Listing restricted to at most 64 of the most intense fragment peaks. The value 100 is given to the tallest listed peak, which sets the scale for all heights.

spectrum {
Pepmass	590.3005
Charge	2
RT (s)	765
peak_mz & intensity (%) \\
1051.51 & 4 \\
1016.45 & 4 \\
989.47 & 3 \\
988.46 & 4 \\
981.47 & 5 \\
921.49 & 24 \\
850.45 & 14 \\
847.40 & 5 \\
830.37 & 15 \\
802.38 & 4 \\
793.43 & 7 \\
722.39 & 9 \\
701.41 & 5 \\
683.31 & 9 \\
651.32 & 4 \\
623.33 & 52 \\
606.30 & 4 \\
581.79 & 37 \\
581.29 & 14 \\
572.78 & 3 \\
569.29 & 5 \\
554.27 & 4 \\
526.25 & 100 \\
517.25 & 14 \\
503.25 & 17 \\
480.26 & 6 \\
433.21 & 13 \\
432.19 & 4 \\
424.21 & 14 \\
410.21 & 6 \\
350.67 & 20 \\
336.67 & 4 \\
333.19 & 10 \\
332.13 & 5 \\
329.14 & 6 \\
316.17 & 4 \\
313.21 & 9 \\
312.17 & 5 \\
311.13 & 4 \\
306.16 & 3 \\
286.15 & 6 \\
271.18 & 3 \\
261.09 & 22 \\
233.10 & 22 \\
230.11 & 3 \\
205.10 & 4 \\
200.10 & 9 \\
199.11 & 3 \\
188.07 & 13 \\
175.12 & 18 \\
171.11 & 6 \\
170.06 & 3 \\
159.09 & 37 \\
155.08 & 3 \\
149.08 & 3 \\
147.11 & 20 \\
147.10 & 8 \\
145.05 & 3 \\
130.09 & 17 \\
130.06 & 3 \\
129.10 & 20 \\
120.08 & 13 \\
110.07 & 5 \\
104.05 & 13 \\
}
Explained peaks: y1 +K at 147.11, y2 +W at 333.19, y3 +F at 480.26, b2 +RR at 313.21, b4^2 +EE at 286.15, b5^2 +E at 350.67, b6 +F at 847.40, b6^2 at 424.21, b7^2 +W at 517.25, y1-H2O at 129.10, y1-NH3 at 130.09, y2-NH3 at 316.17, y7-H2O^2 at 503.25, b4-NH3 at 554.27, b5-NH3 at 683.31, b6-NH3 at 830.37, b7-NH3 at 1016.45, p-H2O^2 at 581.29, p-NH3^2 at 581.79, imm F at 120.08, imm W at 159.09
ID: RREEEFWK
Confidence in the match: 0.99
Modifications: none; Chemical formula: C53H78N16O15; Matched intensity: 40%; Source protein: Trichohyalin-plectin-homology domain-containing protein (CHLRE_02g073500v5, A0A2K3DZY8); Location: 191-198; Measured neutral mass: 1178.586 Da; Order not fixed by the main ion series: none

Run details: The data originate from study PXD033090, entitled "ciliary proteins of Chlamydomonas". Species sampled: Chlamydomonas reinhardtii. The sample: strain: 21gr (CC-1690, mt+); genotype: wild type; material: cilia. Proteolysis was carried out with trypsin. Spectra were recorded on Q Exactive HF using HCD fragmentation.